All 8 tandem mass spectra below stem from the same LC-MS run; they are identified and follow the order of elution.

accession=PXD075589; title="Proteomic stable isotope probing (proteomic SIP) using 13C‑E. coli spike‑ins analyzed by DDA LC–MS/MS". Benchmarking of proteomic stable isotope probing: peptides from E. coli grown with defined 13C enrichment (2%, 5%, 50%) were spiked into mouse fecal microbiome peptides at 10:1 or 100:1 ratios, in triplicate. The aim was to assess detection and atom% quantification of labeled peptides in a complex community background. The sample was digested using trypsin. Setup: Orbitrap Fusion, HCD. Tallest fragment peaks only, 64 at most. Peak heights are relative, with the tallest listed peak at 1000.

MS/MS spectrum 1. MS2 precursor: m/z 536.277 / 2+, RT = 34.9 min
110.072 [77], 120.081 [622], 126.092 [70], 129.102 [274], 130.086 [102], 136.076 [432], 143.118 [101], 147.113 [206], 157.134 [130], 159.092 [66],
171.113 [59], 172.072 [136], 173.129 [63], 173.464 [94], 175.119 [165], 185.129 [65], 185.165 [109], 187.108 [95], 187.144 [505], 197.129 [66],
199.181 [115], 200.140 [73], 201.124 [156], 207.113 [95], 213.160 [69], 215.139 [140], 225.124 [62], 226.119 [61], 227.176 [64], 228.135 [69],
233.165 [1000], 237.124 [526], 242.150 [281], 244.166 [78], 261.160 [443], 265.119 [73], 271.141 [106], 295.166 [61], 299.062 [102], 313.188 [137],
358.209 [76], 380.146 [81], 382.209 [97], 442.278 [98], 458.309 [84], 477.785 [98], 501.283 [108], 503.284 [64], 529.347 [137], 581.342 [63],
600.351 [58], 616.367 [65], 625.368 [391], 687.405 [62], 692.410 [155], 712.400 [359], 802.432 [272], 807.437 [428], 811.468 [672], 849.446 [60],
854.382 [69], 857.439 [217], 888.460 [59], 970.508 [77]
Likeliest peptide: TYDYAVAIR
Confidence: very high
Competing matches: none close
Monoisotopic mass: 1070.5397 Da
Neutral mass: 1070.539 Da
Fragment annotation:
110.072 [77] = ?, 120.081 [622] = ?, 126.092 [70] = ?, 129.102 [274] = ?, 130.086 [102] = ?, 136.076 [432] = imm Y, 143.118 [101] = ?, 147.113 [206] = ?, 157.134 [130] = ?, 159.092 [66] = ?,
171.113 [59] = ?, 172.072 [136] = ?, 173.129 [63] = ?, 173.464 [94] = ?, 175.119 [165] = y1+, 185.129 [65] = ?, 185.165 [109] = ?, 187.108 [95] = ?, 187.144 [505] = ?, 197.129 [66] = ?,
199.181 [115] = ?, 200.140 [73] = ?, 201.124 [156] = ?, 207.113 [95] = ?, 213.160 [69] = ?, 215.139 [140] = ?, 225.124 [62] = ?, 226.119 [61] = ?, 227.176 [64] = ?, 228.135 [69] = ?,
233.165 [1000] = ?, 237.124 [526] = a2+, 242.150 [281] = ?, 244.166 [78] = ?, 261.160 [443] = ?, 265.119 [73] = b2+, 271.141 [106] = ?, 295.166 [61] = ?, 299.062 [102] = ?, 313.188 [137] = ?,
358.209 [76] = ?, 380.146 [81] = b3+, 382.209 [97] = ?, 442.278 [98] = ?, 458.309 [84] = y4+, 477.785 [98] = ?, 501.283 [108] = ?, 503.284 [64] = ?, 529.347 [137] = y5+, 581.342 [63] = ?,
600.351 [58] = ?, 616.367 [65] = ?, 625.368 [391] = ?, 687.405 [62] = ?, 692.410 [155] = y6+, 712.400 [359] = ?, 802.432 [272] = ?, 807.437 [428] = y7+, 811.468 [672] = ?, 849.446 [60] = ?,
854.382 [69] = ?, 857.439 [217] = ?, 888.460 [59] = ?, 970.508 [77] = y8+

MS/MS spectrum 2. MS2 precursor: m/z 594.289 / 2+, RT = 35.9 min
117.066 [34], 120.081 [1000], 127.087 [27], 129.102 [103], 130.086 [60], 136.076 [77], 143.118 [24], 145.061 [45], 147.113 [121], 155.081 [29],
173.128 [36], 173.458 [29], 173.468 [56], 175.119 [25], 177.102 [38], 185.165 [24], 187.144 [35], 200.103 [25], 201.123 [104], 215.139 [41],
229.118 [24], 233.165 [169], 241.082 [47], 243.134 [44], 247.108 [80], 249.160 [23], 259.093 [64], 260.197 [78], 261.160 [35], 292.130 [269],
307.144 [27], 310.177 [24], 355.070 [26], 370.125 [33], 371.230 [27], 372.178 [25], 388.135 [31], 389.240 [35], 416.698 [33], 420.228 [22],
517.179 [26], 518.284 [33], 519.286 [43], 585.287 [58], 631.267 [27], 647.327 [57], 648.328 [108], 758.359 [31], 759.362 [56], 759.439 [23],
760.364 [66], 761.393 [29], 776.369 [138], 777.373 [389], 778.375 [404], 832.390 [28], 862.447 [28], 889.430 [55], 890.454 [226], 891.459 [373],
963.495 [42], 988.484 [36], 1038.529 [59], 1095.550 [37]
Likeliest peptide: QAVGPDYFYK
Confidence: high
Competing matches: none close
Monoisotopic mass: 1186.5659 Da
Neutral mass: 1186.563 Da
Fragment annotation:
117.066 [34] = ?, 120.081 [1000] = imm F, 127.087 [27] = ?, 129.102 [103] = y1-H2O+, 130.086 [60] = y1-NH3+, 136.076 [77] = imm Y, 143.118 [24] = ?, 145.061 [45] = ?, 147.113 [121] = y1+, 155.081 [29] = ?,
173.128 [36] = ?, 173.458 [29] = ?, 173.468 [56] = ?, 175.119 [25] = ?, 177.102 [38] = ?, 185.165 [24] = ?, 187.144 [35] = ?, 200.103 [25] = b2+, 201.123 [104] = ?, 215.139 [41] = ?,
229.118 [24] = ?, 233.165 [169] = ?, 241.082 [47] = ?, 243.134 [44] = ?, 247.108 [80] = ?, 249.160 [23] = ?, 259.093 [64] = ?, 260.197 [78] = ?, 261.160 [35] = ?, 292.130 [269] = ?,
307.144 [27] = ?, 310.177 [24] = y2+, 355.070 [26] = ?, 370.125 [33] = ?, 371.230 [27] = ?, 372.178 [25] = ?, 388.135 [31] = ?, 389.240 [35] = ?, 416.698 [33] = y6++, 420.228 [22] = ?,
517.179 [26] = ?, 518.284 [33] = ?, 519.286 [43] = ?, 585.287 [58] = precursor-H2O++, 631.267 [27] = ?, 647.327 [57] = ?, 648.328 [108] = ?, 758.359 [31] = ?, 759.362 [56] = ?, 759.439 [23] = ?,
760.364 [66] = ?, 761.393 [29] = ?, 776.369 [138] = ?, 777.373 [389] = ?, 778.375 [404] = ?, 832.390 [28] = y6+, 862.447 [28] = ?, 889.430 [55] = ?, 890.454 [226] = ?, 891.459 [373] = ?,
963.495 [42] = ?, 988.484 [36] = y8+, 1038.529 [59] = ?, 1095.550 [37] = ?

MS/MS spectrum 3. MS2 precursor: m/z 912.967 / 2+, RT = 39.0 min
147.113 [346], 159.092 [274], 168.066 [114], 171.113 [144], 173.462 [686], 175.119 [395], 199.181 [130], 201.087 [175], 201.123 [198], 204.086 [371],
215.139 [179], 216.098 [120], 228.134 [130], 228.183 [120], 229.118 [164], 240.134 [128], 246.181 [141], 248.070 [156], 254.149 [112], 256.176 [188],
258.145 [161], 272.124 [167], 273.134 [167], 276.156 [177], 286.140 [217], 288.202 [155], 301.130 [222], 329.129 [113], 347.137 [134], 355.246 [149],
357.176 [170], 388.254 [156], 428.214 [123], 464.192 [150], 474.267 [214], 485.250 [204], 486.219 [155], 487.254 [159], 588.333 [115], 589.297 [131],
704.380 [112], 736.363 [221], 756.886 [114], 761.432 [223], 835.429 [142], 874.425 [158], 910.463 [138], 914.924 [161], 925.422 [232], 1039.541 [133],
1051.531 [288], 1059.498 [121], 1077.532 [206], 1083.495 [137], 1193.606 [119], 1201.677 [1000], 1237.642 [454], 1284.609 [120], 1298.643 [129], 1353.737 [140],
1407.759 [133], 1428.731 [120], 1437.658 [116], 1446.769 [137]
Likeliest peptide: C(+57.02)SVAGLDQHGVLAEAAVK
Confidence: high
Competing matches: none close
Monoisotopic mass: 1823.9200 Da
Neutral mass: 1823.919 Da
Fragment annotation:
147.113 [346] = y1+, 159.092 [274] = ?, 168.066 [114] = ?, 171.113 [144] = ?, 173.462 [686] = ?, 175.119 [395] = ?, 199.181 [130] = ?, 201.087 [175] = ?, 201.123 [198] = ?, 204.086 [371] = ?,
215.139 [179] = ?, 216.098 [120] = ?, 228.134 [130] = ?, 228.183 [120] = ?, 229.118 [164] = ?, 240.134 [128] = ?, 246.181 [141] = y2+, 248.070 [156] = b2+, 254.149 [112] = ?, 256.176 [188] = ?,
258.145 [161] = ?, 272.124 [167] = ?, 273.134 [167] = ?, 276.156 [177] = ?, 286.140 [217] = ?, 288.202 [155] = ?, 301.130 [222] = ?, 329.129 [113] = b3-H2O+, 347.137 [134] = b3+, 355.246 [149] = ?,
357.176 [170] = ?, 388.254 [156] = y4+, 428.214 [123] = ?, 464.192 [150] = ?, 474.267 [214] = ?, 485.250 [204] = ?, 486.219 [155] = ?, 487.254 [159] = ?, 588.333 [115] = y6+, 589.297 [131] = ?,
704.380 [112] = y14++, 736.363 [221] = ?, 756.886 [114] = ?, 761.432 [223] = ?, 835.429 [142] = ?, 874.425 [158] = ?, 910.463 [138] = ?, 914.924 [161] = ?, 925.422 [232] = ?, 1039.541 [133] = ?,
1051.531 [288] = ?, 1059.498 [121] = ?, 1077.532 [206] = ?, 1083.495 [137] = ?, 1193.606 [119] = ?, 1201.677 [1000] = ?, 1237.642 [454] = y12+, 1284.609 [120] = ?, 1298.643 [129] = ?, 1353.737 [140] = ?,
1407.759 [133] = y14+, 1428.731 [120] = ?, 1437.658 [116] = b14+, 1446.769 [137] = ?

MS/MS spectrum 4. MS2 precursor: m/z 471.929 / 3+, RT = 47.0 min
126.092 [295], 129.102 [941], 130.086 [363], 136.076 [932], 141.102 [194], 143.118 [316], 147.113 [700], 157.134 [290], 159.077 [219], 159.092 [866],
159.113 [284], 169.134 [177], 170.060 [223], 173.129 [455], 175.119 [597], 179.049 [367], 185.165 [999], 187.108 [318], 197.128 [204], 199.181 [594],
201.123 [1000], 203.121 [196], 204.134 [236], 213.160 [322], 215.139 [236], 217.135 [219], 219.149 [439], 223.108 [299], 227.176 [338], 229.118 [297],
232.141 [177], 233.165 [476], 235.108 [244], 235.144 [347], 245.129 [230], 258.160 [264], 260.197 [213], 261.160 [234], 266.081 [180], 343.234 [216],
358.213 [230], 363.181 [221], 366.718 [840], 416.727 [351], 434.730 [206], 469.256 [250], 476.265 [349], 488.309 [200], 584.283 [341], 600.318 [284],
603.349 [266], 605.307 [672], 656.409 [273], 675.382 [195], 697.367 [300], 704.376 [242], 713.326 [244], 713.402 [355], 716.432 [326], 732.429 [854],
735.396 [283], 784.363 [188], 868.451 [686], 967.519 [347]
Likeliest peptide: VSLFVDEGHGLIK
Confidence: high
Competing matches: none close
Monoisotopic mass: 1412.7664 Da
Neutral mass: 1412.765 Da
Fragment annotation:
126.092 [295] = ?, 129.102 [941] = y1-H2O+, 130.086 [363] = y1-NH3+, 136.076 [932] = ?, 141.102 [194] = ?, 143.118 [316] = ?, 147.113 [700] = y1+, 157.134 [290] = ?, 159.077 [219] = ?, 159.092 [866] = ?,
159.113 [284] = a2+, 169.134 [177] = ?, 170.060 [223] = ?, 173.129 [455] = ?, 175.119 [597] = ?, 179.049 [367] = ?, 185.165 [999] = ?, 187.108 [318] = b2+, 197.128 [204] = ?, 199.181 [594] = ?,
201.123 [1000] = ?, 203.121 [196] = ?, 204.134 [236] = ?, 213.160 [322] = ?, 215.139 [236] = ?, 217.135 [219] = ?, 219.149 [439] = ?, 223.108 [299] = ?, 227.176 [338] = ?, 229.118 [297] = ?,
232.141 [177] = ?, 233.165 [476] = ?, 235.108 [244] = ?, 235.144 [347] = ?, 245.129 [230] = ?, 258.160 [264] = ?, 260.197 [213] = y2+, 261.160 [234] = ?, 266.081 [180] = ?, 343.234 [216] = ?,
358.213 [230] = ?, 363.181 [221] = ?, 366.718 [840] = ?, 416.727 [351] = ?, 434.730 [206] = y8++, 469.256 [250] = ?, 476.265 [349] = ?, 488.309 [200] = ?, 584.283 [341] = ?, 600.318 [284] = ?,
603.349 [266] = ?, 605.307 [672] = ?, 656.409 [273] = ?, 675.382 [195] = ?, 697.367 [300] = ?, 704.376 [242] = ?, 713.326 [244] = ?, 713.402 [355] = ?, 716.432 [326] = ?, 732.429 [854] = ?,
735.396 [283] = ?, 784.363 [188] = ?, 868.451 [686] = y8+, 967.519 [347] = y9+

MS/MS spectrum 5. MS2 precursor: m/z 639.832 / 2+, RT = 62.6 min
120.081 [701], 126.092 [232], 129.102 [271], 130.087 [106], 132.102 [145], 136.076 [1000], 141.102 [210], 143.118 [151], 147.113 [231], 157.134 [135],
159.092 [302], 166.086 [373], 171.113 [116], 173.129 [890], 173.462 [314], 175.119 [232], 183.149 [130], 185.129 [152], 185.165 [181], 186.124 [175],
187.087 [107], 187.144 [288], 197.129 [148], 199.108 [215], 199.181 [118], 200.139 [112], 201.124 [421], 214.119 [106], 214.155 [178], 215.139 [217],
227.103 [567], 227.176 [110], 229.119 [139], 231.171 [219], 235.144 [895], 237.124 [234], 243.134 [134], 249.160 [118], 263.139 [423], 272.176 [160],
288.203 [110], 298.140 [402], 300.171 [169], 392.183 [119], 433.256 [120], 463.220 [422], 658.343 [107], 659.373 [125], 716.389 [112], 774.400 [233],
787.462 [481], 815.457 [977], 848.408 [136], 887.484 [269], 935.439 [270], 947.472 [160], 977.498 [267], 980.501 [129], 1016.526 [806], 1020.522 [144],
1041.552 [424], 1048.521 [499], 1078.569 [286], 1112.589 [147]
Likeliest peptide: VYEELDLIER
Confidence: high
Competing matches: none close
Monoisotopic mass: 1277.6503 Da
Neutral mass: 1277.649 Da
Fragment annotation:
120.081 [701] = ?, 126.092 [232] = ?, 129.102 [271] = ?, 130.087 [106] = ?, 132.102 [145] = ?, 136.076 [1000] = imm Y, 141.102 [210] = ?, 143.118 [151] = ?, 147.113 [231] = ?, 157.134 [135] = ?,
159.092 [302] = ?, 166.086 [373] = ?, 171.113 [116] = ?, 173.129 [890] = ?, 173.462 [314] = ?, 175.119 [232] = y1+, 183.149 [130] = ?, 185.129 [152] = ?, 185.165 [181] = ?, 186.124 [175] = ?,
187.087 [107] = ?, 187.144 [288] = ?, 197.129 [148] = ?, 199.108 [215] = ?, 199.181 [118] = ?, 200.139 [112] = ?, 201.124 [421] = ?, 214.119 [106] = ?, 214.155 [178] = ?, 215.139 [217] = ?,
227.103 [567] = ?, 227.176 [110] = ?, 229.119 [139] = ?, 231.171 [219] = ?, 235.144 [895] = a2+, 237.124 [234] = ?, 243.134 [134] = ?, 249.160 [118] = ?, 263.139 [423] = b2+, 272.176 [160] = ?,
288.203 [110] = ?, 298.140 [402] = ?, 300.171 [169] = ?, 392.183 [119] = b3+, 433.256 [120] = ?, 463.220 [422] = ?, 658.343 [107] = ?, 659.373 [125] = ?, 716.389 [112] = ?, 774.400 [233] = ?,
787.462 [481] = ?, 815.457 [977] = ?, 848.408 [136] = ?, 887.484 [269] = y7+, 935.439 [270] = ?, 947.472 [160] = ?, 977.498 [267] = ?, 980.501 [129] = ?, 1016.526 [806] = y8+, 1020.522 [144] = ?,
1041.552 [424] = ?, 1048.521 [499] = ?, 1078.569 [286] = ?, 1112.589 [147] = ?

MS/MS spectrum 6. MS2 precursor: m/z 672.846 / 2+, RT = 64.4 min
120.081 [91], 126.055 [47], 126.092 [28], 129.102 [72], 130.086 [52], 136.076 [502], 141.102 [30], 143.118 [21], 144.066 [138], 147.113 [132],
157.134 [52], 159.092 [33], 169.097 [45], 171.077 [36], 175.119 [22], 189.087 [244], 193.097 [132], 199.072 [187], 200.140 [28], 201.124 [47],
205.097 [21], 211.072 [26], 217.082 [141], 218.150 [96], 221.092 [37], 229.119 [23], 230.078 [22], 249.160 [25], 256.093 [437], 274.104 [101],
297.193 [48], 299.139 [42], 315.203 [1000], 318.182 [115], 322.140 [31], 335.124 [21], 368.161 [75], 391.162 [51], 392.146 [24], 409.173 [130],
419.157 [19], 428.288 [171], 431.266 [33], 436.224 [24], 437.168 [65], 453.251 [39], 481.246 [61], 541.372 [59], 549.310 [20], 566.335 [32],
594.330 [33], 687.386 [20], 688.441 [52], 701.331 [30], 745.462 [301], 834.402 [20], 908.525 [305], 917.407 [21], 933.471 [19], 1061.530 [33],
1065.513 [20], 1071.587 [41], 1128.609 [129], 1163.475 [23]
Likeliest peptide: DTGYYGFLLPAK
Confidence: very high
Competing matches: none close
Monoisotopic mass: 1343.6762 Da
Neutral mass: 1343.677 Da
Fragment annotation:
120.081 [91] = imm F, 126.055 [47] = ?, 126.092 [28] = ?, 129.102 [72] = y1-H2O+, 130.086 [52] = y1-NH3+, 136.076 [502] = imm Y, 141.102 [30] = int PA-CO, 143.118 [21] = ?, 144.066 [138] = ?, 147.113 [132] = y1+,
157.134 [52] = ?, 159.092 [33] = ?, 169.097 [45] = int PA, 171.077 [36] = ?, 175.119 [22] = ?, 189.087 [244] = a2+, 193.097 [132] = int GY-CO, 199.072 [187] = b2-H2O+, 200.140 [28] = y2-H2O+, 201.124 [47] = y2-NH3+,
205.097 [21] = int GF, 211.072 [26] = ?, 217.082 [141] = b2+, 218.150 [96] = y2+, 221.092 [37] = int GY, 229.119 [23] = ?, 230.078 [22] = ?, 249.160 [25] = ?, 256.093 [437] = b3-H2O+, 274.104 [101] = b3+,
297.193 [48] = y3-H2O+, 299.139 [42] = ?, 315.203 [1000] = y3+, 318.182 [115] = int GFL, 322.140 [31] = int TGY, 335.124 [21] = ?, 368.161 [75] = int YGF, 391.162 [51] = ?, 392.146 [24] = ?, 409.173 [130] = a4+,
419.157 [19] = b4-H2O+, 428.288 [171] = y4+, 431.266 [33] = int GFLL, 436.224 [24] = ?, 437.168 [65] = b4+, 453.251 [39] = ?, 481.246 [61] = int YGFL, 541.372 [59] = y5+, 549.310 [20] = ?, 566.335 [32] = ?,
594.330 [33] = ?, 687.386 [20] = ?, 688.441 [52] = y6+, 701.331 [30] = ?, 745.462 [301] = y7+, 834.402 [20] = ?, 908.525 [305] = y8+, 917.407 [21] = b8+, 933.471 [19] = ?, 1061.530 [33] = ?,
1065.513 [20] = ?, 1071.587 [41] = y9+, 1128.609 [129] = y10+, 1163.475 [23] = ?

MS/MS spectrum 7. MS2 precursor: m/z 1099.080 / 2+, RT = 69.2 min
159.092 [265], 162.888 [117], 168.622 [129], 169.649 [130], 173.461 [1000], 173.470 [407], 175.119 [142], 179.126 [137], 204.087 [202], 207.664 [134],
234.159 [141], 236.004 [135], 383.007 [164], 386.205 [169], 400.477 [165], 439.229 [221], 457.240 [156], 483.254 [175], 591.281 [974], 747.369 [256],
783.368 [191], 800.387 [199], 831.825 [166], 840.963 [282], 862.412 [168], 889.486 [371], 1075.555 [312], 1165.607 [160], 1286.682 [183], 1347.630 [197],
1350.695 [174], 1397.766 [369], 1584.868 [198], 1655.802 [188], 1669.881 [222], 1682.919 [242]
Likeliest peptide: GGASLAASNAPLIVIDGVPMDTK
Confidence: high
Competing matches: none close
Monoisotopic mass: 2196.1460 Da
Neutral mass: 2196.145 Da
Fragment annotation:
159.092 [265] = ?, 162.888 [117] = ?, 168.622 [129] = ?, 169.649 [130] = ?, 173.461 [1000] = ?, 173.470 [407] = ?, 175.119 [142] = ?, 179.126 [137] = ?, 204.087 [202] = ?, 207.664 [134] = ?,
234.159 [141] = ?, 236.004 [135] = ?, 383.007 [164] = ?, 386.205 [169] = b5+, 400.477 [165] = ?, 439.229 [221] = b6-H2O+, 457.240 [156] = b6+, 483.254 [175] = ?, 591.281 [974] = y5+, 747.369 [256] = y7+,
783.368 [191] = b10-NH3+, 800.387 [199] = b10+, 831.825 [166] = ?, 840.963 [282] = ?, 862.412 [168] = ?, 889.486 [371] = ?, 1075.555 [312] = ?, 1165.607 [160] = ?, 1286.682 [183] = ?, 1347.630 [197] = ?,
1350.695 [174] = ?, 1397.766 [369] = y13+, 1584.868 [198] = ?, 1655.802 [188] = ?, 1669.881 [222] = y16+, 1682.919 [242] = ?

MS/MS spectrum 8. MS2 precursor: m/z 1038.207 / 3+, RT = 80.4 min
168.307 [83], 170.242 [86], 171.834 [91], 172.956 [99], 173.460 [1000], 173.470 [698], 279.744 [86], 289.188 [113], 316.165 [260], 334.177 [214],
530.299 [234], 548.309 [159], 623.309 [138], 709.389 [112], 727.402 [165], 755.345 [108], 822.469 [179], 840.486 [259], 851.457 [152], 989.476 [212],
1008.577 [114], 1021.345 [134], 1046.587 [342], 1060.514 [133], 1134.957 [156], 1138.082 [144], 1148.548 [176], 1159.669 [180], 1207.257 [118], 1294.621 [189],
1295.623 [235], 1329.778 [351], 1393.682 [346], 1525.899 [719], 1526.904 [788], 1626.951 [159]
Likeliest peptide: AATPITTALPASPGAAAGTVVFSAEEAIEEAAK
Confidence: high
Competing matches: none close
Monoisotopic mass: 3111.5976 Da
Neutral mass: 3111.599 Da
Fragment annotation:
168.307 [83] = ?, 170.242 [86] = ?, 171.834 [91] = ?, 172.956 [99] = ?, 173.460 [1000] = ?, 173.470 [698] = ?, 279.744 [86] = ?, 289.188 [113] = y3+, 316.165 [260] = int VFS-H2O, 334.177 [214] = int VFS,
530.299 [234] = ?, 548.309 [159] = ?, 623.309 [138] = ?, 709.389 [112] = b8-H2O+, 727.402 [165] = b8+, 755.345 [108] = ?, 822.469 [179] = b9-H2O+, 840.486 [259] = b9+, 851.457 [152] = ?, 989.476 [212] = y9+,
1008.577 [114] = b11+, 1021.345 [134] = ?, 1046.587 [342] = ?, 1060.514 [133] = y10+, 1134.957 [156] = ?, 1138.082 [144] = ?, 1148.548 [176] = ?, 1159.669 [180] = ?, 1207.257 [118] = ?, 1294.621 [189] = y12+,
1295.623 [235] = y12+ iso1, 1329.778 [351] = ?, 1393.682 [346] = y13+, 1525.899 [719] = ?, 1526.904 [788] = ?, 1626.951 [159] = ?